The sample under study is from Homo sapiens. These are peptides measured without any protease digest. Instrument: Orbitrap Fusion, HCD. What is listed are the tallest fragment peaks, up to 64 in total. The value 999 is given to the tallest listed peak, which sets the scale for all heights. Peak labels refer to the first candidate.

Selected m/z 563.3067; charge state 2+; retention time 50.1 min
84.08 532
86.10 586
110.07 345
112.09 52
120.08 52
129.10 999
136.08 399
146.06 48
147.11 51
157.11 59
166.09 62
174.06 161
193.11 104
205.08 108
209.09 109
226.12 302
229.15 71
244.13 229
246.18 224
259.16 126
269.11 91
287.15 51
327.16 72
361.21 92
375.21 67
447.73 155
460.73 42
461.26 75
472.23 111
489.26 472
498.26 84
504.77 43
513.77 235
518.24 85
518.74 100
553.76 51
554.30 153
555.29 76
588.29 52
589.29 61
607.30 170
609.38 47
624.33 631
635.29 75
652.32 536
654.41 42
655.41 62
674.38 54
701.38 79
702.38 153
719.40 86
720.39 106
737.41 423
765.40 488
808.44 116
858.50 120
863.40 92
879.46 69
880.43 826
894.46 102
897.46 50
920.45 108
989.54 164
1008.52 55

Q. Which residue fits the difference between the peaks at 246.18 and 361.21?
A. Peak-to-peak difference 115.03; matches aspartate (D), residue mass 115.03.

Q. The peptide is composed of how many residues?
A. Its length is 9 residues.

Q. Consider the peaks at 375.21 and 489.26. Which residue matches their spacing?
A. They sit 114.05 apart, and that matches asparagine (N) (residue mass 114.04).

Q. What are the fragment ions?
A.
mz,ion
880.43,b7
624.33,a5
86.10,immonium L/I
652.32,b5
84.08,immonium K-NH3
765.40,b6
489.26,b4
737.41,a6
136.08,immonium Y
246.18,y2
554.30,parent-H2O 2+
472.23,b4-NH3
361.21,y3
863.40,b7-NH3
461.26,a4
635.29,b5-NH3
229.15,y2-NH3
375.21,b3
1008.52,b8
120.08,immonium F
112.09,immonium R-NH3
287.15,b2-NH3
504.77,b8 2+

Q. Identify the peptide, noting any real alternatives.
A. RFANYIDKV - 99%

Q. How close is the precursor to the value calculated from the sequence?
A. The error is +0.9 ppm, given a calculated m/z of 563.3062.

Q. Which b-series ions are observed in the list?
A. b3, b4, b5, b6, b7 and b8.